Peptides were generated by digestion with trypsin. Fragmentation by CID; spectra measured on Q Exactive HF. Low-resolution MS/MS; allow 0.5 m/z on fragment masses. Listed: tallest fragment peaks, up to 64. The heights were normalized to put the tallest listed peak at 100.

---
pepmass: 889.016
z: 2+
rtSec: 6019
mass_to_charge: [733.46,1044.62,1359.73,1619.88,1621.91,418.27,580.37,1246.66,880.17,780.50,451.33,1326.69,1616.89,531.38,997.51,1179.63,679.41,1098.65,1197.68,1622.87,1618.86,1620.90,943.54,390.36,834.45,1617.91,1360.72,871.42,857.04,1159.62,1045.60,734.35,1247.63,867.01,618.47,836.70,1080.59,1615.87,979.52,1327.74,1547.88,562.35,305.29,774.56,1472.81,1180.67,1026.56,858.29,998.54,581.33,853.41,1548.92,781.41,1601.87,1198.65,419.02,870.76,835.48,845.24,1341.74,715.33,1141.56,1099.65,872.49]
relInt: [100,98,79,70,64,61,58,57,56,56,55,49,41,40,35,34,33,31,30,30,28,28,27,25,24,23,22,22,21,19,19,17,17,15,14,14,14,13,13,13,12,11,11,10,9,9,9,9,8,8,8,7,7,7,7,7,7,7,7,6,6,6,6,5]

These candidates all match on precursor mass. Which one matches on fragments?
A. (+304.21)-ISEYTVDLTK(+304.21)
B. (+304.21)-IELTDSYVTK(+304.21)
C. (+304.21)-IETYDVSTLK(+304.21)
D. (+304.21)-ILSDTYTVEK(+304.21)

(+304.21)-ILSDTYTVEK(+304.21), choice D. b and y ions that find a matching peak: 6 for A, 4 for B, 4 for C and 18 for D.

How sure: 99%
Fragment ions: 451.33 -> y1+; 580.37 -> y2+; 679.41 -> y3+; 780.50 -> y4+; 943.54 -> y5+; 1044.62 -> y6+; 1159.62 -> y7+; 1246.66 -> y8+; 1359.73 -> y9+; 418.27 -> b1+; 531.38 -> b2+; 618.47 -> b3+; 733.46 -> b4+; 834.45 -> b5+; 997.51 -> b6+; 1098.65 -> b7+; 1197.68 -> b8+; 1326.69 -> b9+; 562.35 -> y2-H2O+; 1026.56 -> y6-H2O+; 1141.56 -> y7-H2O+; 1341.74 -> y9-H2O+; 715.33 -> b4-H2O+; 979.52 -> b6-H2O+; 1080.59 -> b7-H2O+; 1179.63 -> b8-H2O+; 390.36 -> a1+; 880.17 -> prec-H2O++; 581.33 -> y2+ M+1; 734.35 -> b4+ M+1; 781.41 -> y4+ M+1; 835.48 -> b5+ M+1; 998.54 -> b6+ M+1; 1045.60 -> y6+ M+1; 1099.65 -> b7+ M+1; 1180.67 -> b8-H2O+ M+1; 1198.65 -> b8+ M+1; 1247.63 -> y8+ M+1; 1327.74 -> b9+ M+1; 1360.72 -> y9+ M+1